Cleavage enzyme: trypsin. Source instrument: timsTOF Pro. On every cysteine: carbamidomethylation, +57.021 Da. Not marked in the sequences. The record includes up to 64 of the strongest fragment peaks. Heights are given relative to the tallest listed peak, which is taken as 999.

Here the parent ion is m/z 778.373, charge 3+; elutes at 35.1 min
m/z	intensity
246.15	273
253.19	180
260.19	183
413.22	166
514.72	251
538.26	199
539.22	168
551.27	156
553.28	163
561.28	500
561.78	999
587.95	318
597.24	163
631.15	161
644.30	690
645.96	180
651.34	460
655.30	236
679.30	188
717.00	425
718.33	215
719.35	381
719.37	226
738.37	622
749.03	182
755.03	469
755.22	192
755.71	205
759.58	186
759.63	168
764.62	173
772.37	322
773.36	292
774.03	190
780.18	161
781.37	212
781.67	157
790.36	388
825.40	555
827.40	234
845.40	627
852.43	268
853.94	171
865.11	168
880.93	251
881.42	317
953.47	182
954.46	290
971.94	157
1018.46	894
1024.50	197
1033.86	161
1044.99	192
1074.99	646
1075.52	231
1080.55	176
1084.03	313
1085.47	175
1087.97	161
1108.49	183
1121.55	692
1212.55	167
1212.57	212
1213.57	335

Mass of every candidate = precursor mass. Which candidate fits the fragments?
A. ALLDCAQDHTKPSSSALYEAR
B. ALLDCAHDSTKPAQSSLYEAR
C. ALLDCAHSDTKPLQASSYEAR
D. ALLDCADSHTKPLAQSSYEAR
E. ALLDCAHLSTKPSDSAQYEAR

B: ALLDCAHDSTKPAQSSLYEAR. Matched b and y fragment ions: 10 for A, 17 for B, 12 for C, 11 for D and 7 for E.

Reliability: 99%
Fragment assignments: y4 = 538.26; y10^2 = 561.28; b6 = 644.30; y5 = 651.34; b12^2 = 655.30; y18^3 = 679.30; y19^3 = 717.00; y13^2 = 719.37; y6 = 738.37; parent-18^3 = 772.37; b7 = 781.37; y7 = 825.40; y15^2 = 845.40; y16^2 = 880.93; y16^2 isotope = 881.42; y8 = 953.47; y18^2 = 1018.46; y9 = 1024.50; y19^2 = 1074.99; y10 = 1121.55; b11 = 1212.57